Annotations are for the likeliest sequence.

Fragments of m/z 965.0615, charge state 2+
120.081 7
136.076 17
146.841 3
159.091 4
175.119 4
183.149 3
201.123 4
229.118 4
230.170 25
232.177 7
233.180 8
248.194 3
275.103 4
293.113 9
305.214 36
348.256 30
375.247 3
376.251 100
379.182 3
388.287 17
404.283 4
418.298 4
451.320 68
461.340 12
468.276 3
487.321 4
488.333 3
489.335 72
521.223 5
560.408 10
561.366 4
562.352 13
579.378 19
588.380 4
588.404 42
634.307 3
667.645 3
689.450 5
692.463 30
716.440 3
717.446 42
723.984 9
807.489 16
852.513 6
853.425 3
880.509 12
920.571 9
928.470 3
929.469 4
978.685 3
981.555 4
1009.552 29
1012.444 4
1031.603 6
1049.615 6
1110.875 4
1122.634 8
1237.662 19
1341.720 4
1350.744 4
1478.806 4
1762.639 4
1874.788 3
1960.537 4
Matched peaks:
mz,ion
451.320,y(1) +K[TMTpro]
579.378,y(2) +Q
692.463,y(3) +L
807.489,y(4) +D
920.571,y(5) +I
1049.615,y(6) +E
1341.720,y(8) +EY
376.251,b(1) +[TMTpro]-A
489.335,b(2) +L
588.404,b(3) +V
717.446,b(4) +E
880.509,b(5) +Y
1009.552,b(6) +E
1122.634,b(7) +I
1237.662,b(8) +D
1350.744,b(9) +L
1478.806,b(10) +Q
561.366,y(2)-H2O
562.352,y(2)-NH3
1031.603,y(6)-H2O
348.256,a(1)
461.340,a(2)
560.408,a(3)
689.450,a(4)
852.513,a(5)
981.555,a(6)
201.123,int VE-CO
229.118,int VE
275.103,int EY-H2O
293.113,int EY
521.223,int VEYE
136.076,immonium Y
305.214,cleaved tag
Top hit: [TMTpro]-ALVEYEIDLQK[TMTpro]
Estimated confidence: very strong, 99%
Other contenders: none close
Modified residues: a TMTpro tag on the N-terminus and a TMTpro tag on K11; Elemental formula: C76[13C]14H147N15[15N]4O26; Precursor mass error: -1.6 ppm; Residues whose order the peaks leave open: none

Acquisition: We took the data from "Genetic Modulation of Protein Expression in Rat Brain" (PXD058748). The origin of the sample is Rattus norvegicus. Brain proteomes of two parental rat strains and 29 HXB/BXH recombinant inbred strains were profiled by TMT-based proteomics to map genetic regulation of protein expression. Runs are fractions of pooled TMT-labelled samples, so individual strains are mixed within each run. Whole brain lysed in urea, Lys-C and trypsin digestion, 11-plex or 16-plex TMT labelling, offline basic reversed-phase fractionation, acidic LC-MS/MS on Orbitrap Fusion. The sample: material: whole brain. Protease: trypsin. Spectra from Orbitrap Fusion, fragmentation method HCD.